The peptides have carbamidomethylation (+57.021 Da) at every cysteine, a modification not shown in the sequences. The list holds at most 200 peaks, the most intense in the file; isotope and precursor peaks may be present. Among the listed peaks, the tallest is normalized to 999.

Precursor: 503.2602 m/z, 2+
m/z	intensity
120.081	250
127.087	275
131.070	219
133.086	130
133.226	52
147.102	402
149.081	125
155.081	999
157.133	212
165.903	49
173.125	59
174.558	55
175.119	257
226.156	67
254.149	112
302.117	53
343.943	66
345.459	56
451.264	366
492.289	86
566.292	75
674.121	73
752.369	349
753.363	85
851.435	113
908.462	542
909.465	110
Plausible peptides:
1. PGVWEYVR (0.60)
2. PGVWDYIR (0.25)
Measured neutral mass: 1004.506 Da
Peak identities, taking the likeliest candidate:
155.081: b2+
908.462: y7+
752.369: y5+
127.087: a2+
175.119: y1+
851.435: y6+
254.149: b3+
909.465: y7+ M+1
566.292: y4+
226.156: a3+

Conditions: Taxonomy: Oryza sativa. Recorded for this sample: material: etiolated seedlings; treatment: ethylene; dose: 10 μL/L; time: 8 h ethylene, 2-day-old seedlings; extract: GFP-Trap immunoprecipitation. The peptides come from proteins digested with trypsin. Source instrument: Q Exactive.